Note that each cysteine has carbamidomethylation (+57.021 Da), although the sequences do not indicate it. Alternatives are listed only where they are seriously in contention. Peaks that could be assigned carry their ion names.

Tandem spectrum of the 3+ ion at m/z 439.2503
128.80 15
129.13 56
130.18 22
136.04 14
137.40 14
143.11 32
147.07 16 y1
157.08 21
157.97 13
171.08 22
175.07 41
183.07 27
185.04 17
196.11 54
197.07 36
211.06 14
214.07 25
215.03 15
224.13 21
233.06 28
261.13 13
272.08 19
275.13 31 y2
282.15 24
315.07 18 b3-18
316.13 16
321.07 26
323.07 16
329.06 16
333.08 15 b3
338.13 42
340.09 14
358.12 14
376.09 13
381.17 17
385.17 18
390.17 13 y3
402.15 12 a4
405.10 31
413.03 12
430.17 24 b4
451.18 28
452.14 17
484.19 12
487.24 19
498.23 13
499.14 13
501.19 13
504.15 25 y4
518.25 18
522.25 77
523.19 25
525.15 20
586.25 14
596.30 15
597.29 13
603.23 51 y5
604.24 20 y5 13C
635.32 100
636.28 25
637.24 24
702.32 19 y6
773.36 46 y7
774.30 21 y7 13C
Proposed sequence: QGFPLAVVNDKK, 0.99
Mods: none
Chemical formula: C60H98N16O17
Calculated monoisotopic mass: 1314.7296 Da
Mass error: -0.4 ppm
Source protein: Glycine betaine/L-proline ABC transporter, ATPase subunit (Tery_4109, Q10XA7)
Protein's organism: Trichodesmium erythraeum
Order taken from the database: Q1-F3

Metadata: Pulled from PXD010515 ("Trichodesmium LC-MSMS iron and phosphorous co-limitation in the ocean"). Organism of origin: Trichodesmium erythraeum IMS101. Recorded for this sample: strain: IMS101. Proteins were cut into peptides with trypsin. The instrument in this experiment was Orbitrap Fusion. MS2 resolution: low (0.5 m/z tolerance).